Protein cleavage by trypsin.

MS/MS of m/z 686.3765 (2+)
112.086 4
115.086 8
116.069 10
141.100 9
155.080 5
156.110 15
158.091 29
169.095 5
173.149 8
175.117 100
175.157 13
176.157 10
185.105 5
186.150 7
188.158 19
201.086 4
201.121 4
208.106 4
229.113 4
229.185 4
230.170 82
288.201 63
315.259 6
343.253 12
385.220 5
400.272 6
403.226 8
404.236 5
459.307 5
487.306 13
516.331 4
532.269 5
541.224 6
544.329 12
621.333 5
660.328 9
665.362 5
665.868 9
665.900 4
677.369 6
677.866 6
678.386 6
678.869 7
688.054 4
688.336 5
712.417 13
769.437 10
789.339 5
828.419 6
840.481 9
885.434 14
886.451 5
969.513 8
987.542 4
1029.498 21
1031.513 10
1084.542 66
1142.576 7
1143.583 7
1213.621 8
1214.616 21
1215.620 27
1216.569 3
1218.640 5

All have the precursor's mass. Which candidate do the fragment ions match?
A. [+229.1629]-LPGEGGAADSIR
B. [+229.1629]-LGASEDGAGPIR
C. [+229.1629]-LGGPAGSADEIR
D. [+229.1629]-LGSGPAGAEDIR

Candidate D. In terms of matched b and y ions, the counts are 5 for A, 6 for B, 9 for C and 17 for D.

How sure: 0.99
Peak labels:
* 175.117 = y1
* 288.201 = y2
* 403.226 = y3
* 532.269 = y4
* 660.328 = y6
* 828.419 = y8
* 885.434 = y9
* 1029.498 = y11
* 343.253 = b1
* 400.272 = b2
* 487.306 = b3
* 544.329 = b4
* 712.417 = b6
* 769.437 = b7
* 840.481 = b8
* 969.513 = b9
* 1084.542 = b10
* 158.091 = y1-17
* 385.220 = y3-18
* 315.259 = a1
* 459.307 = a3
* 516.331 = a4
* 677.369 = prec-18^2
* 677.866 = prec-17^2
* 141.100 = internal-PA-28
* 155.080 = internal-GP
* 169.095 = internal-PA
* 201.086 = internal-AE
* 541.224 = internal-PAGAED
* 112.086 = R-17 immonium
* 230.170 = cleaved tag